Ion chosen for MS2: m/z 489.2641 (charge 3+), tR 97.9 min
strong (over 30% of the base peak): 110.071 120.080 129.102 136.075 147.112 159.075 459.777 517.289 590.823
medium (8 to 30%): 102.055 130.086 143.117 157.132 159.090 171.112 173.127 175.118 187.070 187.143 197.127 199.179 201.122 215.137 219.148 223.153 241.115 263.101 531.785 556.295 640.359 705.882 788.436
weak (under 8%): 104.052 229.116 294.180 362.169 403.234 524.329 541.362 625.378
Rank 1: DAVFDIYTPRIR - 99%
PTMs: none; Chemical formula: C67H104N18O19; Calculated monoisotopic mass: 1464.7725 Da; Error: -1.4 ppm; Explained intensity: 61%; Bonds covered: 6 of 11; Cleavage: one end was not made by the enzyme
Labelled peaks:
175.118	y1
403.234	y6++
459.777	y7++
517.289	y8++
590.823	y9++
640.359	y10++
187.070	b2
524.329	y4-NH3
625.378	y5-NH3
788.436	y6-NH3
159.075	a2
143.117	internal AV-CO
171.112	internal AV
201.122	internal DI-CO
229.116	internal DI
263.101	internal FD
362.169	internal VFD
120.080	imm. F
136.075	imm. Y

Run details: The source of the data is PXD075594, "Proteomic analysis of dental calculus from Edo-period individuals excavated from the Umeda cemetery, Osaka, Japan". Experimental condition: organism: Homo sapiens; material: dental calculus (archaeological). Proteins were digested with trypsin. MS/MS on Q Exactive Plus, fragmentation by HCD.